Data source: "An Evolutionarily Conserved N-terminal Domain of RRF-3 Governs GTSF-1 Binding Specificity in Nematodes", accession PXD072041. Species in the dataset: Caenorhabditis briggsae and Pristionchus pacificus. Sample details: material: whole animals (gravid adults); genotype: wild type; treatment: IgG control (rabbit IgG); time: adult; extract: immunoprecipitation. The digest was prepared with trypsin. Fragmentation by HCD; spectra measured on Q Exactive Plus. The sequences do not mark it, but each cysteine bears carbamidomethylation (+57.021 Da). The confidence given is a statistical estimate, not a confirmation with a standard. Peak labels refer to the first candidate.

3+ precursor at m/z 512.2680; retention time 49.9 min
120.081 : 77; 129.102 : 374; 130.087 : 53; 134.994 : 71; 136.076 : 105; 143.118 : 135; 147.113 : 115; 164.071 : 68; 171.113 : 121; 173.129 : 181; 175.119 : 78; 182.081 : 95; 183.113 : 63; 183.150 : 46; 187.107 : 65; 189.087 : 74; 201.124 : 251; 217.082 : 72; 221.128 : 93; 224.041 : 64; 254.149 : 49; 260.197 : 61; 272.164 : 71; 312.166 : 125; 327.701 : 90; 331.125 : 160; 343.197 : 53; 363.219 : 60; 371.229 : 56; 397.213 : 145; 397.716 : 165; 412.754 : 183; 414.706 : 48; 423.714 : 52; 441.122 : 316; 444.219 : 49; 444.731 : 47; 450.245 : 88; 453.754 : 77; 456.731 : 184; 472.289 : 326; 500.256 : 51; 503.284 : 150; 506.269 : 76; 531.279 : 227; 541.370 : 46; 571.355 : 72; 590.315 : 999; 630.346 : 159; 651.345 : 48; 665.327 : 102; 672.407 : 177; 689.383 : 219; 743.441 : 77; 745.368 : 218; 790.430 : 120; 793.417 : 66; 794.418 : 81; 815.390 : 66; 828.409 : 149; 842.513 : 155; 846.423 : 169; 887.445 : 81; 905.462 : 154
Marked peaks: 129.102 -> y1-H2O | 130.087 -> y1-NH3 | 147.113 -> y1 | 260.197 -> y2 | 331.125 -> internal SDQ | 343.197 -> b3 | 371.229 -> y3-NH3 | 414.706 -> b8-H2O^2+ | 423.714 -> b8^2+ | 503.284 -> y4 | 506.269 -> prec-H2O^3+ | 531.279 -> b5 | 590.315 -> y5 | 630.346 -> b6 | 689.383 -> y6 | 745.368 -> b7 | 790.430 -> y7 | 828.409 -> b8-H2O | 846.423 -> b8 | 887.445 -> y8-H2O | 905.462 -> y8
Likeliest peptide: KVDSTVDTVSDQLK
Certainty: high, 90%
Mods: none | Calculated monoisotopic mass: 1533.7886 Da | Matched intensity: 45% | Bonds covered: 9 of 13 | From protein: Phenylalanine--tRNA ligase alpha subunit (WBGene00116829, A0A2A6D0F1) | Organism: Pristionchus pacificus | Precursor neutral mass: 1533.782 Da | Stretches of unproven order: K1-D3, S4-T5, D11-Q12